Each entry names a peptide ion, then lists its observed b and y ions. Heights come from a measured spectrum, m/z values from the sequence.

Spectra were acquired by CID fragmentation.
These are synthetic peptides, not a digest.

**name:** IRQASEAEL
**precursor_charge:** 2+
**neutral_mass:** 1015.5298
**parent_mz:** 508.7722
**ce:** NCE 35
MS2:
261.145 / 8% [y2]
270.192 / 3% [b2]
332.182 / 4% [y3]
378.704 / 7% [b7++]
398.251 / 2% [b3]
443.225 / 100% [b8++]
452.230 / 3% [y8++]
461.224 / 2% [y4]
469.288 / 6% [b4]
548.256 / 4% [y5]
556.320 / 5% [b5]
685.363 / 11% [b6]
747.352 / 3% [y7]
756.400 / 21% [b7]
885.442 / 24% [b8]
//

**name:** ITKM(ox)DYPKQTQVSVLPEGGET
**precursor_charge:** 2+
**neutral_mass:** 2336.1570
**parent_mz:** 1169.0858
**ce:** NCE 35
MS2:
589.246 / 100% [y6]
605.296 / 9% [b5]
702.330 / 40% [y7]
768.360 / 15% [b6]
768.890 / 11% [b13++]
801.399 / 3% [y8]
818.424 / 2% [b14++]
865.412 / 2% [b7]
866.941 / 3% [y16++]
874.966 / 7% [b15++]
888.431 / 12% [y9]
923.493 / 5% [b16++]
988.014 / 37% [b17++]
993.507 / 8% [b8]
1016.525 / 4% [b18++]
1045.035 / 5% [b19++]
1062.020 / 5% [y19++]
1109.557 / 52% [b20++]
1112.544 / 19% [y20++]
1115.558 / 5% [y11]
1121.566 / 34% [b9]
1216.606 / 1% [y12]
1344.664 / 3% [y13]
1350.672 / 10% [b11]
1449.741 / 34% [b12]
1472.759 / 2% [y14]
1536.773 / 7% [b13]
1569.812 / 13% [y15]
1635.841 / 32% [b14]
1732.875 / 16% [y16]
1748.925 / 78% [b15]
1994.938 / 3% [y18]
//

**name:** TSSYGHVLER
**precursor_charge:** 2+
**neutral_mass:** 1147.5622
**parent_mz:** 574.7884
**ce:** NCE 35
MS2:
175.119 / 6% [y1]
189.087 / 3% [b2]
276.119 / 3% [b3]
304.162 / 7% [y2]
327.190 / 11% [y5++]
355.701 / 12% [y6++]
417.246 / 27% [y3]
437.233 / 30% [y7++]
439.182 / 4% [b4]
480.749 / 100% [y8++]
487.733 / 1% [b9++]
496.204 / 4% [b5]
516.314 / 26% [y4]
524.265 / 26% [y9++]
633.263 / 10% [b6]
653.373 / 20% [y5]
710.394 / 65% [y6]
732.331 / 11% [b7]
845.415 / 8% [b8]
873.458 / 20% [y7]
960.490 / 15% [y8]
974.458 / 10% [b9]
//

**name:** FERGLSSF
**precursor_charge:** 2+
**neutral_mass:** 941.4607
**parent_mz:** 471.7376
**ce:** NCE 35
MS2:
166.086 / 65% [y1]
245.624 / 2% [b4++]
253.118 / 51% [y2]
277.118 / 17% [b2]
333.682 / 5% [y6++]
340.150 / 20% [y3]
345.682 / 2% [b6++]
389.198 / 21% [b7++]
398.203 / 10% [y7++]
433.219 / 12% [b3]
453.234 / 15% [y4]
490.241 / 2% [b4]
510.256 / 5% [y5]
603.325 / 74% [b5]
666.357 / 27% [y6]
690.357 / 72% [b6]
777.389 / 100% [b7]
795.400 / 7% [y7]
//

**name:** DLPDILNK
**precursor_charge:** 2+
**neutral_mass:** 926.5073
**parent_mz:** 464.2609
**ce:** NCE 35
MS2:
229.118 / 32% [b2]
261.156 / 2% [y2]
350.205 / 100% [y6++]
374.240 / 2% [y3]
554.282 / 2% [b5]
602.351 / 2% [y5]
667.366 / 2% [b6]
699.404 / 98% [y6]
//

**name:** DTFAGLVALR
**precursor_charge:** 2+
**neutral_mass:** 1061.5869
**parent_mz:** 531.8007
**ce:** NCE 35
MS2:
175.119 / 6% [y1]
217.082 / 8% [b2]
288.203 / 29% [y2]
359.240 / 49% [y3]
364.150 / 18% [b3]
423.763 / 42% [y8++]
435.187 / 48% [b4]
458.309 / 70% [y4]
474.287 / 7% [y9++]
492.209 / 12% [b5]
571.393 / 17% [y5]
605.293 / 36% [b6]
628.414 / 100% [y6]
699.451 / 55% [y7]
704.361 / 35% [b7]
775.398 / 23% [b8]
846.520 / 33% [y8]
888.483 / 11% [b9]
//

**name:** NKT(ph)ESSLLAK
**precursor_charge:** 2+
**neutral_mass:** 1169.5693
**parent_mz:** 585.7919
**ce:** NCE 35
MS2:
218.150 / 12% [y2]
243.145 / 28% [b2]
309.695 / 4% [y6++]
320.621 / 1% [b5++]
331.234 / 11% [y3]
374.216 / 2% [y7++]
424.159 / 6% [b3]
444.318 / 6% [y4]
464.723 / 2% [y8++]
477.221 / 5% [b8++]
512.739 / 4% [b9++]
528.770 / 100% [y9++]
531.350 / 17% [y5]
553.202 / 12% [b4]
618.382 / 27% [y6]
640.234 / 3% [b5]
727.266 / 2% [b6]
747.425 / 42% [y7]
840.350 / 4% [b7]
928.439 / 29% [y8]
953.434 / 10% [b8]
1024.471 / 12% [b9]
//

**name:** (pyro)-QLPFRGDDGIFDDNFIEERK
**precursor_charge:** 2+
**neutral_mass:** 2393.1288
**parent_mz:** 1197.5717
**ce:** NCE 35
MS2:
432.257 / 3% [y3]
625.346 / 3% [b5]
682.367 / 1% [b6]
797.394 / 27% [b7]
821.452 / 1% [y6]
912.421 / 100% [b8]
917.426 / 5% [b16++]
935.495 / 35% [y7]
969.442 / 1% [b9]
1050.521 / 34% [y8]
1082.526 / 3% [b10]
1085.514 / 2% [y18++]
1124.519 / 12% [b19++]
1165.548 / 6% [y9]
1229.595 / 3% [b11]
1312.617 / 2% [y10]
1344.622 / 41% [b12]
1459.649 / 36% [b13]
1482.722 / 57% [y12]
1573.692 / 1% [b14]
1597.749 / 13% [y13]
1720.760 / 1% [b15]
1769.798 / 2% [y15]
1833.844 / 1% [b16]
1962.887 / 7% [b17]
//